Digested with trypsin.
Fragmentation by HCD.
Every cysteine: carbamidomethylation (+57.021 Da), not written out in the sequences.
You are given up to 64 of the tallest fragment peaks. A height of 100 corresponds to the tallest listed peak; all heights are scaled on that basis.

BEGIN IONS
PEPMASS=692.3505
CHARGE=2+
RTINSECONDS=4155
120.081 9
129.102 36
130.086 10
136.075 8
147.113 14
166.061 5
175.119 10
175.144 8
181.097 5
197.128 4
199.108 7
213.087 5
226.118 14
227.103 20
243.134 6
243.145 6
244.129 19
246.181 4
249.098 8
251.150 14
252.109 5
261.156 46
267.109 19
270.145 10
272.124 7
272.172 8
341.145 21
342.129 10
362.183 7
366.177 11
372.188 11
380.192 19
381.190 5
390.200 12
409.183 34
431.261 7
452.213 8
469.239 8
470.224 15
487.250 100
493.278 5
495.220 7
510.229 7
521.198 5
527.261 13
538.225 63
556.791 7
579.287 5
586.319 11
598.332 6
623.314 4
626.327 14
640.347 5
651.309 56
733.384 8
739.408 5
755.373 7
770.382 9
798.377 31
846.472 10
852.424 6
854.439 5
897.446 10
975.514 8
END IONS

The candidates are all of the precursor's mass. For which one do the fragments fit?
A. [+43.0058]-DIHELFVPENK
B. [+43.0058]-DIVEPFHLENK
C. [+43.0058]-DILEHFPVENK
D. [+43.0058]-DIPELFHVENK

[+43.0058]-DIHELFVPENK, candidate A. In terms of matched b and y ions, the counts are 15 for A, 6 for B, 9 for C and 6 for D.

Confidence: 99%
Annotation: 487.25 = y4, 538.23 = b4, 651.31 = b5, 261.16 = y2, 129.10 = y1-H2O, 409.18 = b3, 798.38 = b6, 341.15 = int PEN, 227.10 = int PE, 267.11 = int HE, 244.13 = a2, 380.19 = int IHE, 470.22 = y4-NH3, 147.11 = y1, 251.15 = int IH, 527.26 = int HELF, 390.20 = y3, 586.32 = y5, 372.19 = y3-H2O, 130.09 = y1-NH3, 846.47 = y7, 897.45 = b7, 120.08 = imm F, 770.38 = a6, 975.51 = y8, 733.38 = y6, 249.10 = int HE-H2O, 469.24 = y4-H2O, 199.11 = int PE-CO, 362.18 = int IHE-H2O, 510.23 = a4, 556.79 = y9 2+, 272.12 = b2, 243.15 = y2-H2O, 243.13 = int EL, 493.28 = int IHEL, 381.19 = a3, 197.13 = int VP, 623.31 = a5